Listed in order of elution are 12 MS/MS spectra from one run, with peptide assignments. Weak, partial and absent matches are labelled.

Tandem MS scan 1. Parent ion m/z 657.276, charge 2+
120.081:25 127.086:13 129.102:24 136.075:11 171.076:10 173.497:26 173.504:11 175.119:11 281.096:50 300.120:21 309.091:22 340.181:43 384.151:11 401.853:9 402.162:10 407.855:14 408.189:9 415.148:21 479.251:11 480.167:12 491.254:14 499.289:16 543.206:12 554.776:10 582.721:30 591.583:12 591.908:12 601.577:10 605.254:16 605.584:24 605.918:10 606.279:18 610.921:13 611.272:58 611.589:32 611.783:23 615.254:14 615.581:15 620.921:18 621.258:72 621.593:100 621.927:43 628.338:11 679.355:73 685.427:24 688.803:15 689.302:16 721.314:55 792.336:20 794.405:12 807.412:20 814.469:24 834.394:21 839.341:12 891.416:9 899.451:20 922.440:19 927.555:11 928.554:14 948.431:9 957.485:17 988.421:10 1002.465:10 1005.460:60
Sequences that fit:
- FC(+58.01)GNLDDQTSR | firm, 99%
Chemical formula: C52H80N16O22S
Share of listed intensity explained: 21%
Assigned peaks:
120.081 25 imm(F)
127.086 13 ?
129.102 24 ?
136.075 11 ?
171.076 10 ?
173.497 26 ?
173.504 11 ?
175.119 11 y1+
281.096 50 a2+
300.120 21 ?
309.091 22 b2+
340.181 43 ?
384.151 11 ?
401.853 9 ?
402.162 10 ?
407.855 14 ?
408.189 9 ?
415.148 21 ?
479.251 11 ?
480.167 12 ?
491.254 14 y4+
499.289 16 ?
543.206 12 ?
554.776 10 ?
582.721 30 ?
591.583 12 ?
591.908 12 ?
601.577 10 ?
605.254 16 ?
605.584 24 ?
605.918 10 ?
606.279 18 y5+
610.921 13 ?
611.272 58 ?
611.589 32 ?
611.783 23 ?
615.254 14 ?
615.581 15 ?
620.921 18 ?
621.258 72 ?
621.593 100 ?
621.927 43 ?
628.338 11 ?
679.355 73 ?
685.427 24 ?
688.803 15 ?
689.302 16 ?
721.314 55 y6+
792.336 20 ?
794.405 12 ?
807.412 20 ?
814.469 24 ?
834.394 21 y7+
839.341 12 ?
891.416 9 ?
899.451 20 ?
922.440 19 ?
927.555 11 ?
928.554 14 ?
948.431 9 y8+
957.485 17 ?
988.421 10 y9-NH3+
1002.465 10 ?
1005.460 60 y9+

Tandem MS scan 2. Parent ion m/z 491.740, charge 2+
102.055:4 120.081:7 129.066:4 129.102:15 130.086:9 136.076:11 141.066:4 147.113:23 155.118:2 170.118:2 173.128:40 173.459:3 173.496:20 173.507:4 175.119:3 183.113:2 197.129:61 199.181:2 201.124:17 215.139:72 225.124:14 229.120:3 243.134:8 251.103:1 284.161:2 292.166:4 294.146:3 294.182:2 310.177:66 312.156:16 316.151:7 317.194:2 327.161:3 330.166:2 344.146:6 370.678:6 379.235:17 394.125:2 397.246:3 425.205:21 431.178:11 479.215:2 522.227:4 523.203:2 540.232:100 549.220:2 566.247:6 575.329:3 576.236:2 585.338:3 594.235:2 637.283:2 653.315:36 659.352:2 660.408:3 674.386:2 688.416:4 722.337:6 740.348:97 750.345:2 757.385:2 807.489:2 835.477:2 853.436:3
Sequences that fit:
- ELSLDDYK | firm, 99%
Chemical formula: C43H67N9O17
Share of listed intensity explained: 77%
Assigned peaks:
102.055 4 a1+
120.081 7 ?
129.066 4 ?
129.102 15 y1-H2O+
130.086 9 y1-NH3+
136.076 11 imm(Y)
141.066 4 ?
147.113 23 y1+
155.118 2 ?
170.118 2 ?
173.128 40 internal LS-CO
173.459 3 ?
173.496 20 ?
173.507 4 ?
175.119 3 ?
183.113 2 internal LS-H2O
197.129 61 ?
199.181 2 ?
201.124 17 internal LS
215.139 72 a2+
225.124 14 b2-H2O+
229.120 3 internal LD
243.134 8 b2+
251.103 1 ?
284.161 2 ?
292.166 4 y2-H2O+
294.146 3 ?
294.182 2 ?
310.177 66 y2+
312.156 16 b3-H2O+
316.151 7 internal SLD
317.194 2 ?
327.161 3 y5++
330.166 2 b3+
344.146 6 internal LDD
370.678 6 y6++
379.235 17 ?
394.125 2 internal DDY
397.246 3 ?
425.205 21 y3+
431.178 11 internal SLDD
479.215 2 ?
522.227 4 y4-H2O+
523.203 2 y4-NH3+
540.232 100 y4+
549.220 2 ?
566.247 6 ?
575.329 3 ?
576.236 2 ?
585.338 3 ?
594.235 2 ?
637.283 2 ?
653.315 36 y5+
659.352 2 ?
660.408 3 ?
674.386 2 ?
688.416 4 ?
722.337 6 y6-H2O+
740.348 97 y6+
750.345 2 ?
757.385 2 ?
807.489 2 ?
835.477 2 ?
853.436 3 y7+

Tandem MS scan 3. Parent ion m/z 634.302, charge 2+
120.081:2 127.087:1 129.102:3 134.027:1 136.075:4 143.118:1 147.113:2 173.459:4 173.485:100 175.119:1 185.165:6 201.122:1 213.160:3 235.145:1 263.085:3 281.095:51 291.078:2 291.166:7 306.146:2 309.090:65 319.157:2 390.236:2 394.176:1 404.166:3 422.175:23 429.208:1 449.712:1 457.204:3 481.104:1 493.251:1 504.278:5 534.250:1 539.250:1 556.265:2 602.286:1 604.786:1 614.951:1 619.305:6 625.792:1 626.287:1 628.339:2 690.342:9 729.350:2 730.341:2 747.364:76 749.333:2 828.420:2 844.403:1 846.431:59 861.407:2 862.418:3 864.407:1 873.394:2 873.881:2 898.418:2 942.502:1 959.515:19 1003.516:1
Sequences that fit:
- C(+58.01)FIVGADNVGSK | firm, 99%
Chemical formula: C54H86N14O19S
Share of listed intensity explained: 69%
Assigned peaks:
120.081 2 imm(F)
127.087 1 ?
129.102 3 y1-H2O+
134.027 1 a1+
136.075 4 ?
143.118 1 ?
147.113 2 y1+
173.459 4 ?
173.485 100 ?
175.119 1 ?
185.165 6 internal IV-CO
201.122 1 ?
213.160 3 internal IV
235.145 1 ?
263.085 3 ?
281.095 51 a2+
291.078 2 b2-H2O+
291.166 7 y3+
306.146 2 ?
309.090 65 b2+
319.157 2 ?
390.236 2 y4+
394.176 1 a3+
404.166 3 b3-H2O+
422.175 23 b3+
429.208 1 ?
449.712 1 ?
457.204 3 ?
481.104 1 ?
493.251 1 ?
504.278 5 y5+
534.250 1 ?
539.250 1 ?
556.265 2 ?
602.286 1 ?
604.786 1 ?
614.951 1 ?
619.305 6 y6+
625.792 1 prec-NH3++
626.287 1 ?
628.339 2 ?
690.342 9 y7+
729.350 2 y8-H2O+
730.341 2 y8-NH3+
747.364 76 y8+
749.333 2 ?
828.420 2 y9-H2O+
844.403 1 ?
846.431 59 y9+
861.407 2 ?
862.418 3 ?
864.407 1 ?
873.394 2 ?
873.881 2 ?
898.418 2 ?
942.502 1 ?
959.515 19 y10+
1003.516 1 ?

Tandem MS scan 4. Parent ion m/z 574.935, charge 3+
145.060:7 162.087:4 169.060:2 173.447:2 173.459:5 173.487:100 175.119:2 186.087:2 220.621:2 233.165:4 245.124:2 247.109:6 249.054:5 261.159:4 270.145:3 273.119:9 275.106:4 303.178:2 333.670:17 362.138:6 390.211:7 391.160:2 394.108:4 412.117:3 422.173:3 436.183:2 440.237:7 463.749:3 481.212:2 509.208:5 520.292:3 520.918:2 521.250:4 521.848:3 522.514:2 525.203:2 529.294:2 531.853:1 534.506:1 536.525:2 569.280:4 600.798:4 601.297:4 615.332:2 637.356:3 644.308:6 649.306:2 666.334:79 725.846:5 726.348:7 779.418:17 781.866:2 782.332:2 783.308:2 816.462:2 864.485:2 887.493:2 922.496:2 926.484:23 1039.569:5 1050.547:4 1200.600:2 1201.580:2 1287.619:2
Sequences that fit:
- SGQYSC(+58.01)IFLPEHAGR | firm, 99%
Chemical formula: C75H111N21O24S
Share of listed intensity explained: 62%
Assigned peaks:
145.060 7 b2+
162.087 4 ?
169.060 2 ?
173.447 2 ?
173.459 5 ?
173.487 100 ?
175.119 2 y1+
186.087 2 internal GQ
220.621 2 y4++
233.165 4 internal IF-CO
245.124 2 a3+
247.109 6 internal C(+58.01)I-CO
249.054 5 internal SC(+58.01)
261.159 4 internal IF
270.145 3 ?
273.119 9 b3+
275.106 4 internal C(+58.01)I
303.178 2 y3+
333.670 17 y6++
362.138 6 internal SC(+58.01)I
390.211 7 y7++
391.160 2 ?
394.108 4 internal YSC(+58.01)-H2O
412.117 3 internal YSC(+58.01)
422.173 3 internal C(+58.01)IF
436.183 2 b4+
440.237 7 y4+
463.749 3 y8++
481.212 2 ?
509.208 5 internal SC(+58.01)IF
520.292 3 y9++
520.918 2 ?
521.250 4 ?
521.848 3 ?
522.514 2 ?
525.203 2 internal YSC(+58.01)I
529.294 2 ?
531.853 1 ?
534.506 1 ?
536.525 2 ?
569.280 4 y5+
600.798 4 y10++
601.297 4 y10++ isotope
615.332 2 ?
637.356 3 ?
644.308 6 y11++
649.306 2 y6-NH3+
666.334 79 y6+
725.846 5 y12++
726.348 7 y12++ isotope
779.418 17 y7+
781.866 2 ?
782.332 2 ?
783.308 2 ?
816.462 2 ?
864.485 2 ?
887.493 2 ?
922.496 2 ?
926.484 23 y8+
1039.569 5 y9+
1050.547 4 ?
1200.600 2 ?
1201.580 2 ?
1287.619 2 y11+

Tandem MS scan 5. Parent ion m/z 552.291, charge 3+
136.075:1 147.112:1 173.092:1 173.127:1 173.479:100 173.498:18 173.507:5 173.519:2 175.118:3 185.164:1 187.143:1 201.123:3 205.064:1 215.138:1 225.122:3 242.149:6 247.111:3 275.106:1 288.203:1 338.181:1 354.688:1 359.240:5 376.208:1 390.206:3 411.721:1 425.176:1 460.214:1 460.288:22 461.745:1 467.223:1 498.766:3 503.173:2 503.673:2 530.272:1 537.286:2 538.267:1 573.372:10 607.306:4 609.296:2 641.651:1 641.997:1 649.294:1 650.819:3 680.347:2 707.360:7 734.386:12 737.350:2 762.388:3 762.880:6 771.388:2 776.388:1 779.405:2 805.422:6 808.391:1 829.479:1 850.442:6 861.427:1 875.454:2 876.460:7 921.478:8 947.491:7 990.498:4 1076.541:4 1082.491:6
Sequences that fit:
- LQISHEAAAC(+58.01)ITALR | firm, 99%
Chemical formula: C70H119N21O23S
Share of listed intensity explained: 47%
Assigned peaks:
136.075 1 ?
147.112 1 ?
173.092 1 internal TA
173.127 1 internal IS-CO
173.479 100 ?
173.498 18 ?
173.507 5 ?
173.519 2 ?
175.118 3 y1+
185.164 1 ?
187.143 1 internal IT-CO
201.123 3 internal IS
205.064 1 ?
215.138 1 internal IT
225.122 3 b2-NH3+
242.149 6 b2+
247.111 3 internal C(+58.01)I-CO
275.106 1 internal C(+58.01)I
288.203 1 y2+
338.181 1 internal ISH
354.688 1 b6++
359.240 5 y3+
376.208 1 ?
390.206 3 b7++
411.721 1 ?
425.176 1 internal SHEA
460.214 1 ?
460.288 22 y4+
461.745 1 ?
467.223 1 internal ISHE
498.766 3 ?
503.173 2 ?
503.673 2 ?
530.272 1 ?
537.286 2 ?
538.267 1 ?
573.372 10 y5+
607.306 4 y11++
609.296 2 ?
641.651 1 ?
641.997 1 ?
649.294 1 ?
650.819 3 y12++
680.347 2 ?
707.360 7 y13++
734.386 12 y6+
737.350 2 ?
762.388 3 ?
762.880 6 y14-NH3++
771.388 2 y14++
776.388 1 ?
779.405 2 b7+
805.422 6 y7+
808.391 1 ?
829.479 1 ?
850.442 6 b8+
861.427 1 ?
875.454 2 ?
876.460 7 y8+
921.478 8 b9+
947.491 7 y9+
990.498 4 ?
1076.541 4 y10+
1082.491 6 b10+

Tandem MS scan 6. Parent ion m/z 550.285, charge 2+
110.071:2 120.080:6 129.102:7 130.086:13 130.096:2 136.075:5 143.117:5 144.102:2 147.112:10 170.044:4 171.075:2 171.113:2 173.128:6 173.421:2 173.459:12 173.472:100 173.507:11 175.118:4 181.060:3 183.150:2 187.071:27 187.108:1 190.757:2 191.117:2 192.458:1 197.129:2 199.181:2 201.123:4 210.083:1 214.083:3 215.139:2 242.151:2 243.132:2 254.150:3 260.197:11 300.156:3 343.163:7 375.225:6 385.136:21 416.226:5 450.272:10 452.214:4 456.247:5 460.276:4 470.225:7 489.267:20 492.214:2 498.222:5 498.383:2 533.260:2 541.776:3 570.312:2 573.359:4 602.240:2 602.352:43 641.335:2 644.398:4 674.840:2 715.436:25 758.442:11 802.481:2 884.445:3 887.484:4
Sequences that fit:
- (-17.03)-QSGEILNDIK | firm, 99%
Chemical formula: C47H78N12O18
Share of listed intensity explained: 40%
Assigned peaks:
110.071 2 ?
120.080 6 ?
129.102 7 y1-H2O+
130.086 13 y1-NH3+
130.096 2 ?
136.075 5 ?
143.117 5 ?
144.102 2 ?
147.112 10 y1+
170.044 4 ?
171.075 2 a2+
171.113 2 ?
173.128 6 ?
173.421 2 ?
173.459 12 ?
173.472 100 ?
173.507 11 ?
175.118 4 ?
181.060 3 b2-H2O+
183.150 2 ?
187.071 27 ?
187.108 1 ?
190.757 2 ?
191.117 2 ?
192.458 1 ?
197.129 2 ?
199.181 2 ?
201.123 4 ?
210.083 1 ?
214.083 3 ?
215.139 2 ?
242.151 2 ?
243.132 2 ?
254.150 3 ?
260.197 11 y2+
300.156 3 internal GEI
343.163 7 internal LND
375.225 6 y3+
385.136 21 b4+
416.226 5 ?
450.272 10 ?
452.214 4 ?
456.247 5 internal ILND
460.276 4 ?
470.225 7 a5+
489.267 20 y4+
492.214 2 ?
498.222 5 b5+
498.383 2 ?
533.260 2 ?
541.776 3 prec-NH3++
570.312 2 ?
573.359 4 ?
602.240 2 ?
602.352 43 y5+
641.335 2 ?
644.398 4 ?
674.840 2 ?
715.436 25 y6+
758.442 11 ?
802.481 2 ?
884.445 3 ?
887.484 4 ?

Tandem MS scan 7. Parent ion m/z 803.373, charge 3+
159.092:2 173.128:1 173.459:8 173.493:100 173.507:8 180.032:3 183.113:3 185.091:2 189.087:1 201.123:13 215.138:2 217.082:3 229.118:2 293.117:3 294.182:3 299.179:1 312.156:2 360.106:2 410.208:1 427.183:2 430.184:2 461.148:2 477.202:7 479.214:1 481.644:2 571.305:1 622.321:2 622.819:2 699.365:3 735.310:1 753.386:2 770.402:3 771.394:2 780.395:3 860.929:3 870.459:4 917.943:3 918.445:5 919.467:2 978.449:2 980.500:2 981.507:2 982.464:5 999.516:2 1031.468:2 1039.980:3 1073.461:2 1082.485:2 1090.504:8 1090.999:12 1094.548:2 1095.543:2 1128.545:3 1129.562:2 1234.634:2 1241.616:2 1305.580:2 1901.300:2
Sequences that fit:
- EVTDEDLNNHFNSLGSNDLKF | good, 90%
Chemical formula: C103H154N28O39
Share of listed intensity explained: 27%
Assigned peaks:
159.092 2 ?
173.128 1 ?
173.459 8 ?
173.493 100 ?
173.507 8 ?
180.032 3 ?
183.113 3 ?
185.091 2 ?
189.087 1 ?
201.123 13 a2+
215.138 2 ?
217.082 3 ?
229.118 2 b2+
293.117 3 ?
294.182 3 y2+
299.179 1 ?
312.156 2 b3-H2O+
360.106 2 ?
410.208 1 ?
427.183 2 b4-H2O+
430.184 2 ?
461.148 2 ?
477.202 7 ?
479.214 1 ?
481.644 2 ?
571.305 1 ?
622.321 2 ?
622.819 2 ?
699.365 3 ?
735.310 1 ?
753.386 2 ?
770.402 3 ?
771.394 2 ?
780.395 3 y7+
860.929 3 ?
870.459 4 ?
917.943 3 y16++
918.445 5 y16++ isotope
919.467 2 ?
978.449 2 ?
980.500 2 y9+
981.507 2 y9+ isotope
982.464 5 y17++
999.516 2 ?
1031.468 2 y18-NH3++
1039.980 3 y18++
1073.461 2 ?
1082.485 2 ?
1090.504 8 y19++
1090.999 12 y19++ isotope
1094.548 2 y10+
1095.543 2 y10+ isotope
1128.545 3 ?
1129.562 2 ?
1234.634 2 ?
1241.616 2 y11+
1305.580 2 ?
1901.300 2 ?

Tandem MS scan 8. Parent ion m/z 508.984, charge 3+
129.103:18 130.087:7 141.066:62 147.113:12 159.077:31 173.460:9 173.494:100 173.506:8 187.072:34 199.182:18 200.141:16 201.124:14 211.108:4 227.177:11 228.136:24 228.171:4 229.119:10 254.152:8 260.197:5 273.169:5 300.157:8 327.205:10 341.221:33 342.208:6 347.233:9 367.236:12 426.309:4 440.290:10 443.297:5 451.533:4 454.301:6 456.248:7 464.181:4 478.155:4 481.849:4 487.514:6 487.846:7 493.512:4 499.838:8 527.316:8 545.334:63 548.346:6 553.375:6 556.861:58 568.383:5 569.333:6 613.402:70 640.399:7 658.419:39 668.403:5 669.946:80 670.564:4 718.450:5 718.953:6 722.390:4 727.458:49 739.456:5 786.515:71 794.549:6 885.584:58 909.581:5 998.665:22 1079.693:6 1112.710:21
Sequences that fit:
- ADLLNLVKLPTSLK | firm, 99%
Chemical formula: C70H125N17O20
Share of listed intensity explained: 73%
Assigned peaks:
129.103 18 y1-H2O+
130.087 7 y1-NH3+
141.066 62 ?
147.113 12 y1+
159.077 31 a2+
173.460 9 ?
173.494 100 ?
173.506 8 ?
187.072 34 b2+
199.182 18 internal LL-CO
200.141 16 internal LN-CO
201.124 14 internal SL
211.108 4 ?
227.177 11 internal LL
228.136 24 internal LN
228.171 4 internal VK
229.119 10 internal DL
254.152 8 ?
260.197 5 y2+
273.169 5 y5++
300.157 8 b3+
327.205 10 internal NLV
341.221 33 internal LLN
342.208 6 ?
347.233 9 y3+
367.236 12 ?
426.309 4 ?
440.290 10 internal LNLV
443.297 5 y8++
451.533 4 ?
454.301 6 ?
456.248 7 internal DLLN
464.181 4 ?
478.155 4 ?
481.849 4 ?
487.514 6 ?
487.846 7 ?
493.512 4 ?
499.838 8 y9++
527.316 8 y5-H2O+
545.334 63 y5+
548.346 6 y10-NH3++
553.375 6 ?
556.861 58 y10++
568.383 5 ?
569.333 6 ?
613.402 70 y11++
640.399 7 ?
658.419 39 y6+
668.403 5 ?
669.946 80 y12++
670.564 4 ?
718.450 5 y13-H2O++
718.953 6 y13-NH3++
722.390 4 ?
727.458 49 y13++
739.456 5 ?
786.515 71 y7+
794.549 6 ?
885.584 58 y8+
909.581 5 ?
998.665 22 y9+
1079.693 6 ?
1112.710 21 y10+

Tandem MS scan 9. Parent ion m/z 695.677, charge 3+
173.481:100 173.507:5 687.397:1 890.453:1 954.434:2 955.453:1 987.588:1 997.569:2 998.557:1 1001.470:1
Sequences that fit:
- ETDHMLQVLQESLGELDK | tentative, 60%
Assigned peaks:
173.481 100 ?
173.507 5 ?
687.397 1 ?
890.453 1 y8+
954.434 2 b8+
955.453 1 ?
987.588 1 ?
997.569 2 ?
998.557 1 ?
1001.470 1 y9-NH3+

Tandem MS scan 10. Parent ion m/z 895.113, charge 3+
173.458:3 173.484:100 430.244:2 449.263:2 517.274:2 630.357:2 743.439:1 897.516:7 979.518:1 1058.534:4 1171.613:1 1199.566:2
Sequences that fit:
- ELDLGSNGLGDAGIAELC(+58.01)PGLLSPASR | good, 90%
Chemical formula: C113H187N31O42S
Share of listed intensity explained: 18%
Assigned peaks:
173.458 3 ?
173.484 100 ?
430.244 2 y4+
449.263 2 y9++
517.274 2 y5+
630.357 2 y6+
743.439 1 y7+
897.516 7 y9+
979.518 1 ?
1058.534 4 y10+
1171.613 1 y11+
1199.566 2 b13+

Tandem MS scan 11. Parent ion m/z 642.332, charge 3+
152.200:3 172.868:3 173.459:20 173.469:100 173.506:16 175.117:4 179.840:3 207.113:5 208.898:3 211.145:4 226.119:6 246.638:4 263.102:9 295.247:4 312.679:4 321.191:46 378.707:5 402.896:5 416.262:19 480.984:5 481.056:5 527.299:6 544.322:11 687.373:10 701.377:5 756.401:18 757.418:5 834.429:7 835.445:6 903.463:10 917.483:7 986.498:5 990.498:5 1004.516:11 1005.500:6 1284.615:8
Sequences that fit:
- LPLFSEFTSFDPQGALR | firm, 99%
Chemical formula: C90H133N21O26
Share of listed intensity explained: 48%
Assigned peaks:
152.200 3 ?
172.868 3 ?
173.459 20 ?
173.469 100 ?
173.506 16 ?
175.117 4 y1+
179.840 3 ?
207.113 5 ?
208.898 3 ?
211.145 4 b2+
226.119 6 internal PQ
246.638 4 ?
263.102 9 internal FD
295.247 4 ?
312.679 4 y6-NH3++
321.191 46 y6++
378.707 5 y7++
402.896 5 ?
416.262 19 y4+
480.984 5 ?
481.056 5 ?
527.299 6 y5-NH3+
544.322 11 y5+
687.373 10 b6+
701.377 5 ?
756.401 18 y7+
757.418 5 ?
834.429 7 b7+
835.445 6 ?
903.463 10 y8+
917.483 7 b8-H2O+
986.498 5 ?
990.498 5 y9+
1004.516 11 b9-H2O+
1005.500 6 ?
1284.615 8 b11+

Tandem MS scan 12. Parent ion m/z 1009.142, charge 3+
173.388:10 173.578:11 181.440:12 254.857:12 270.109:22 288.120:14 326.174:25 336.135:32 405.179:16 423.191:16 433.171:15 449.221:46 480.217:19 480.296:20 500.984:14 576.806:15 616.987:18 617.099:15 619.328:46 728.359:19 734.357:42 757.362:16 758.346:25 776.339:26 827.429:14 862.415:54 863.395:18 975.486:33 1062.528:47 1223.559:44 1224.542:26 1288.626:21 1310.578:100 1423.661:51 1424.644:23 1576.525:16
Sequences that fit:
- AESYPEVSIDQVGQVLSC(+58.01)SLQDGLIC(+58.01)R | firm, 99%
Chemical formula: C127H205N33O48S2
Share of listed intensity explained: 69%
Assigned peaks:
173.388 10 ?
173.578 11 ?
181.440 12 ?
254.857 12 ?
270.109 22 b3-H2O+
288.120 14 b3+
326.174 25 internal PEV
336.135 32 y2+
405.179 16 ?
423.191 16 y7-NH3++
433.171 15 b4-H2O+
449.221 46 y3+
480.217 19 ?
480.296 20 ?
500.984 14 ?
576.806 15 ?
616.987 18 ?
617.099 15 ?
619.328 46 y5+
728.359 19 ?
734.357 42 y6+
757.362 16 ?
758.346 25 b7-H2O+
776.339 26 b7+
827.429 14 ?
862.415 54 y7+
863.395 18 b8+
975.486 33 y8+
1062.528 47 y9+
1223.559 44 y10+
1224.542 26 ?
1288.626 21 ?
1310.578 100 y11+
1423.661 51 y12+
1424.644 23 ?
1576.525 16 ?

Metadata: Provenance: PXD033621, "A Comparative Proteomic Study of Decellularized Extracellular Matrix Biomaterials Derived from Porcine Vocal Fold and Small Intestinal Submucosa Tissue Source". Species sampled: Sus scrofa. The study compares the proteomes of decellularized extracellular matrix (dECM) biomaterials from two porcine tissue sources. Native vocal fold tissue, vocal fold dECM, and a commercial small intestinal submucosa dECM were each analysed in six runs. Experimental condition: material: vocal fold; treatment: decellularized. The protease here was trypsin. Spectrometer: Orbitrap Fusion.